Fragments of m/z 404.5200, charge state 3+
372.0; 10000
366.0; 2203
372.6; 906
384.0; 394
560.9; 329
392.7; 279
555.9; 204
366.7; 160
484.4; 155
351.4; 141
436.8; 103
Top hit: TTHYGS(+79.97)LPQK
How sure: possible
Runners-up: TT(+79.97)HYGSLPQK (unlikely); TTHY(+79.97)GSLPQK (unlikely); T(+79.97)THYGSLPQK (unlikely)
The peaks do not settle the modification site.
From protein: Myelin basic protein (Mbp, P04370)
Protein positions: 196-205
Species: Mus musculus
Peak identities, taking the likeliest candidate:
372.0; 10000 [prec-H3PO4³⁺]
366.0; 2203 [none]
372.6; 906 [none]
384.0; 394 [none]
560.9; 329 [none]
392.7; 279 [none]
555.9; 204 [y9²⁺]
366.7; 160 [none]
484.4; 155 [none]
351.4; 141 [none]
436.8; 103 [none]

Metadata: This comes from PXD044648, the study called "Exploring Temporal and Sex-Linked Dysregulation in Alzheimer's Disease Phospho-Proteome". Source species: Mus musculus. Recorded for this sample: material: hippocampus; time: 9 months of age; extract: TiO2-enriched phosphopeptides. The digesting enzyme was trypsin. Setup: LTQ Orbitrap Elite, CID. Low-resolution MS/MS; allow 0.5 m/z on fragment masses.